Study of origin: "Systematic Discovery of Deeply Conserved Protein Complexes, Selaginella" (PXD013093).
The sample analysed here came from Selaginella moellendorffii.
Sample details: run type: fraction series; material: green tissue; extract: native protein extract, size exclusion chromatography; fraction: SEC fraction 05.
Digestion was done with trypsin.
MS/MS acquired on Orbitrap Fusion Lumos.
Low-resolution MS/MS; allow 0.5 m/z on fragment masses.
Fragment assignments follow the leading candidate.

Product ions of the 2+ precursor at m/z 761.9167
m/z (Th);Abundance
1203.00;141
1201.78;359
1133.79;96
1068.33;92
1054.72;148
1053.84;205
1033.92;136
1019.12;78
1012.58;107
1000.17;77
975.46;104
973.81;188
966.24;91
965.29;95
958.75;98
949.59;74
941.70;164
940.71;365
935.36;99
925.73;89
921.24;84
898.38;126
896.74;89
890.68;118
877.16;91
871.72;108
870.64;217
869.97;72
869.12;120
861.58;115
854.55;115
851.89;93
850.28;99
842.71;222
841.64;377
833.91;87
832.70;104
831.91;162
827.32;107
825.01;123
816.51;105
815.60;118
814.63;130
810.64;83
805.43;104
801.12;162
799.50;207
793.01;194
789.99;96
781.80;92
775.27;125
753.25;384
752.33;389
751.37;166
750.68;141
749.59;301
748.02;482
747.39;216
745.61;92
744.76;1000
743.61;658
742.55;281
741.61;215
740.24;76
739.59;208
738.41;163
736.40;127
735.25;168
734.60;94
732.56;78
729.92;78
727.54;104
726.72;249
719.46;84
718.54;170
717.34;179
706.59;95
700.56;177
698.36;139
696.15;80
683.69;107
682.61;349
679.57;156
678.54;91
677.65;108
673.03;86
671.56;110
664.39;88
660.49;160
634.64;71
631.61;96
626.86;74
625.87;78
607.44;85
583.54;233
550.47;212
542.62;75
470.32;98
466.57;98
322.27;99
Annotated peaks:
  322.27 y2 +FR
  550.47 y4 +EV
  678.54 y5 +Q
  841.64 y6 +Y
  940.71 y7 +V
  1053.84 y8 +L
  583.54 b6
  682.61 b7 +V
  973.81 b9 +YQ
  1201.78 b11 +EV
  660.49 y5-H2O
  683.69 b7 iso1
  842.71 y6 iso1
  941.70 y7 iso1
  1054.72 y8 iso1
Interpretation: DVAALLVYQEVFR - very strong, 99%
Elemental formula: C71H111N17O20
Error: -0.2 ppm
Matched intensity: 21%
Backbone bonds with an ion: 6 of 12
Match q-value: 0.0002
Neutral mass: 1521.819 Da
Order taken from the database: D1-L5, E10-V11, F12-R13